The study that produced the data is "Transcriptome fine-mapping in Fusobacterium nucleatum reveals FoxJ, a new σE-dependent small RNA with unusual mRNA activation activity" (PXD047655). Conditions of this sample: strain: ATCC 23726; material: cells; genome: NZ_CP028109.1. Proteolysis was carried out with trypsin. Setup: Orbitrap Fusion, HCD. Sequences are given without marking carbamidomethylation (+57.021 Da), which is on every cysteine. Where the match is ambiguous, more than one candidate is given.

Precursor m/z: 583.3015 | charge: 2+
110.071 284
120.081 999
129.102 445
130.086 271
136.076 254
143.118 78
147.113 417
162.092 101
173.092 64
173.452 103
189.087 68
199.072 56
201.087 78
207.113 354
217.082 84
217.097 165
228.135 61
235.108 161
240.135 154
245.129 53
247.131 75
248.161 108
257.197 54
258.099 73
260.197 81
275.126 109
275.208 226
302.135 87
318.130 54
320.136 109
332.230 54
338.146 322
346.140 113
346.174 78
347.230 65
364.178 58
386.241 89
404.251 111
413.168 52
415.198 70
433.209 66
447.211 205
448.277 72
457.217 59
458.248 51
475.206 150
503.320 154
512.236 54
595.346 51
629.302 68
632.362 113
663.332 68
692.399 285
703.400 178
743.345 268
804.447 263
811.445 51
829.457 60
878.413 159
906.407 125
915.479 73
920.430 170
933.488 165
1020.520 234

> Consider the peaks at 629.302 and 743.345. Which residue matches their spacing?
Gap of 114.043 observed, consistent with residue mass 114.043 for asparagine (N).

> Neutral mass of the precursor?
Computed: 1164.588 Da. Method: (m/z − 1.00728) × 2.

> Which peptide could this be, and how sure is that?
RANDTANYIK [0.99]

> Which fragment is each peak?
147.113: y1; 260.197: y2; 457.217: b4; 629.302: b6; 743.345: b7; 906.407: b8; 129.102: y1-H2O; 130.086: y1-NH3; 878.413: a8; 136.076: immonium Y
Probably co-isolated: FSETAEVEKK/2 at m/z 584.30, with 235.108: b2; 275.208: y2; 404.251: y3; 503.320: y4; 632.362: y5; 703.400: y6; 804.447: y7; 933.488: y8; 1020.520: y9